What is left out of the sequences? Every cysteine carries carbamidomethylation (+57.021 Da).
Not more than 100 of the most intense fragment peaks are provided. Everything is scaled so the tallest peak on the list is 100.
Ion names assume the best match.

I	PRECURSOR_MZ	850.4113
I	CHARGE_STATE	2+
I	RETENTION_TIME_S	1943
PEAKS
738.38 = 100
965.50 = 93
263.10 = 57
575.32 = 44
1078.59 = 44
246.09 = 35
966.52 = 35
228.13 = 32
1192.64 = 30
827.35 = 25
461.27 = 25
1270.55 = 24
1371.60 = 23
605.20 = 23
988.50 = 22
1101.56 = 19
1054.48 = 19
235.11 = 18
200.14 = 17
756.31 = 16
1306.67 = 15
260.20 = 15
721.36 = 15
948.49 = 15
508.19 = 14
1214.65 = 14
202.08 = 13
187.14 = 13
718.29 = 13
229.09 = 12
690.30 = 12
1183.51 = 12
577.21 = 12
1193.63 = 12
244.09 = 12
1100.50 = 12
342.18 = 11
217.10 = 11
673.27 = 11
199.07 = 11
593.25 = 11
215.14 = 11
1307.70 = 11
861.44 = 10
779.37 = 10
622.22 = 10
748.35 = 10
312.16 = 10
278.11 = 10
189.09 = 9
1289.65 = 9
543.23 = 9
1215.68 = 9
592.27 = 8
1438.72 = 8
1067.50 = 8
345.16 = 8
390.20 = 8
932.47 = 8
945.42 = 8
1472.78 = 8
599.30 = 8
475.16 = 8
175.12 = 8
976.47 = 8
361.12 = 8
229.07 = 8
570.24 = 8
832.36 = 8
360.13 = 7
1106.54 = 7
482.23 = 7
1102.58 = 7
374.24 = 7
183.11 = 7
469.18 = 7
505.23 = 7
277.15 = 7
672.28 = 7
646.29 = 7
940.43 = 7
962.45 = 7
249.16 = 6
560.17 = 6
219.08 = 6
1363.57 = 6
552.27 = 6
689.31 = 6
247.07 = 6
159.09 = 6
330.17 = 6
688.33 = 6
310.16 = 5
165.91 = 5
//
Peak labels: 738.38 = y6, 965.50 = y8, 263.10 = b2, 575.32 = y5, 1078.59 = y9, 246.09 = int. MN, 228.13 = int. NL, 1192.64 = y10, 461.27 = y4, 605.20 = b5-NH3, 235.11 = a2, 200.14 = int. NL-CO, 1306.67 = y11, 260.20 = y2, 721.36 = y6-NH3, 948.49 = y8-NH3, 508.19 = b4, 202.08 = int. NS, 718.29 = b6-NH3, 229.09 = int. NN, 342.18 = int. NNL, 622.22 = b5, 278.11 = int. YN, 1289.65 = y11-NH3, 945.42 = b8-NH3, 475.16 = int. DMNN, 361.12 = int. DMN, 360.13 = int. MNN, 374.24 = y3, 277.15 = int. IY, 962.45 = b8, 249.16 = int. IY-CO
Ranking:
1) FDMNNLNIYNSNIK (prob. 0.99)
Monoisotopic mass: 1698.8036 Da; Backbone bonds with an ion: 10 of 13; Neutral mass: 1698.808 Da; Residues the ladder does not order: F1-D2, N7-I8, I13-K14

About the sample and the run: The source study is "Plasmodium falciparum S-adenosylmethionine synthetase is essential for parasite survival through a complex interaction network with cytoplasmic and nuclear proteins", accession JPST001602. Recorded for this sample: organism: Plasmodium falciparum; strain: NF54; extract: streptavidin pull-down of biotinylated proteins; method: nanoLC-MS/MS Orbitrap Exploris 480 DDA positive mode. enzyme=trypsin. Fragmentation type: HCD.